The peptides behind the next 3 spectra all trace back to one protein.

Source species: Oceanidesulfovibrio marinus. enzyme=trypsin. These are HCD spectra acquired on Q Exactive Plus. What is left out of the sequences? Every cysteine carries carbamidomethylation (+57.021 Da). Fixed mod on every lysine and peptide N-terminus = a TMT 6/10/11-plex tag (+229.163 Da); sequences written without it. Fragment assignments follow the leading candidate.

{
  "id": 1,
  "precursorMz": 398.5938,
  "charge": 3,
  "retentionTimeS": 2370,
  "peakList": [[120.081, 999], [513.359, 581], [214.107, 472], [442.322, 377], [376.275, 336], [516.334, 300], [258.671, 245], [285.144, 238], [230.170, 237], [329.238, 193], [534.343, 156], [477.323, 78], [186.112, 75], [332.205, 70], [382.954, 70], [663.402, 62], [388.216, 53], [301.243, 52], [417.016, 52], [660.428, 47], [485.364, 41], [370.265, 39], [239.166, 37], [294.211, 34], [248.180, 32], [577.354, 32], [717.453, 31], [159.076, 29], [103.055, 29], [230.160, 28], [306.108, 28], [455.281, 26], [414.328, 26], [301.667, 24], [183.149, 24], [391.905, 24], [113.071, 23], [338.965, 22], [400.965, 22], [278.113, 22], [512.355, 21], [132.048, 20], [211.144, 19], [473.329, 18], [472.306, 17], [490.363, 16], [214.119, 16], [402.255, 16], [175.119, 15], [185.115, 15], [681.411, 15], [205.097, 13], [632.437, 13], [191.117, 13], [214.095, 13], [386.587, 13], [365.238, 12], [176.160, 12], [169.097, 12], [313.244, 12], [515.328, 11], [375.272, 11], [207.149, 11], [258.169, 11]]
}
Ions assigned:
376.275 → y(1)+ +K
477.323 → y(2)+ +T
239.166 → y(2)++
534.343 → y(3)+ +G
681.411 → y(4)+ +F
329.238 → b(1)+ +V
442.322 → b(2)+ +L
513.359 → b(3)+ +A
660.428 → b(4)+ +F
717.453 → b(5)+ +G
230.160 → y(2)-H2O++
516.334 → y(3)-H2O+
258.671 → y(3)-H2O++
663.402 → y(4)-H2O+
332.205 → y(4)-H2O++
301.243 → a(1)+
414.328 → a(2)+
485.364 → a(3)+
632.437 → a(4)+
159.076 → int GT
205.097 → int FG
120.081 → F immonium
230.170 → intact tag
Proposed peptide: VLAFGTK 99%

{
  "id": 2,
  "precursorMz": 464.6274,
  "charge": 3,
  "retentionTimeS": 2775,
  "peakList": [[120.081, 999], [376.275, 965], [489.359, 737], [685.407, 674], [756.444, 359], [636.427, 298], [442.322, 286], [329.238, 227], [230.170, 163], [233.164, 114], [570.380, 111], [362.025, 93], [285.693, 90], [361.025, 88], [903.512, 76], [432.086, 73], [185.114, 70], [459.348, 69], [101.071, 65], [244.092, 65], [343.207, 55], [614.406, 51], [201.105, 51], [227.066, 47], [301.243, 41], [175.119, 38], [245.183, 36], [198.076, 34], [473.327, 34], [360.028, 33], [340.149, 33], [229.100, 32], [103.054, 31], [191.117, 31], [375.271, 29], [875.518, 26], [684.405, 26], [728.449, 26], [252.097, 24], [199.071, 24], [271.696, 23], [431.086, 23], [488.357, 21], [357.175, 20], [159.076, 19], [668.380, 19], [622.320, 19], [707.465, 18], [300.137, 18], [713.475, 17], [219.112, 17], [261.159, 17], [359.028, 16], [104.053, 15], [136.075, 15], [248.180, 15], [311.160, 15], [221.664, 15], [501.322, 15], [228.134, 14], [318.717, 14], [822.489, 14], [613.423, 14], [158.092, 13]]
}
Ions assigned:
376.275 → y(1)+ +K
489.359 → y(2)+ +L
245.183 → y(2)++
636.427 → y(3)+ +F
318.717 → y(3)++
707.465 → y(4)+ +A
822.489 → y(5)+ +D
329.238 → b(1)+ +V
442.322 → b(2)+ +L
570.380 → b(3)+ +Q
685.407 → b(4)+ +D
756.444 → b(5)+ +A
903.512 → b(6)+ +F
668.380 → b(4)-NH3+
301.243 → a(1)+
728.449 → a(5)+
875.518 → a(6)+
191.117 → int AF-CO
219.112 → int AF
233.164 → int FL-CO
244.092 → int QD
261.159 → int FL
357.175 → int LQD
101.071 → Q immonium
120.081 → F immonium
230.170 → intact tag
Proposed peptide: VLQDAFLK 99%

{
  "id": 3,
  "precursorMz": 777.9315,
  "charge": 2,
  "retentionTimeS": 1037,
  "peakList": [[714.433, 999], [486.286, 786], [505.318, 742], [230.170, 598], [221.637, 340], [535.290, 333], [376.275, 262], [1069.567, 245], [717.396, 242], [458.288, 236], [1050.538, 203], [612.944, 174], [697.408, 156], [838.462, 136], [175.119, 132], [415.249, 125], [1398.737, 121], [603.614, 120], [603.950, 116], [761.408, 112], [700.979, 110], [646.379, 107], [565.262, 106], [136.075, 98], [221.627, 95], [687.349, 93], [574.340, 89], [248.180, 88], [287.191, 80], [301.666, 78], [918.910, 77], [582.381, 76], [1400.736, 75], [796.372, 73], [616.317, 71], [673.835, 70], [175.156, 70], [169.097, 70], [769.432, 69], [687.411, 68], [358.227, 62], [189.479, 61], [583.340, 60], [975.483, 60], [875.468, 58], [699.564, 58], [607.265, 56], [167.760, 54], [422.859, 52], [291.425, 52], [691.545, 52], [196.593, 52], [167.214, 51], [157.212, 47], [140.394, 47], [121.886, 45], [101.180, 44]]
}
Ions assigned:
376.275 → y(1)+ +K
505.318 → y(2)+ +E
717.396 → y(4)+ +PD
875.468 → y(6)+ +GT
1069.567 → y(8)+ +PP
535.290 → y(8)++
287.191 → b(1)+ +G
358.227 → b(2)+ +A
415.249 → b(3)+ +G
486.286 → b(4)+ +A
583.340 → b(5)+ +P
838.462 → b(8)+ +PGT
1050.538 → b(10)+ +PD
458.288 → a(4)+
565.262 → int PPGTPD
230.170 → intact tag
Proposed peptide: GAGAPPGTPDEK 99%

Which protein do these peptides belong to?
Tripartite tricarboxylate transporter substrate binding protein (DQK91_02530, A0A6P1ZLY3).

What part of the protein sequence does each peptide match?
VLAFGTK (217-223), GAGAPPGTPDEK (249-260), VLQDAFLK (263-270).

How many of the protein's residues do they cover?
A total of 27 of 316 residues (9%).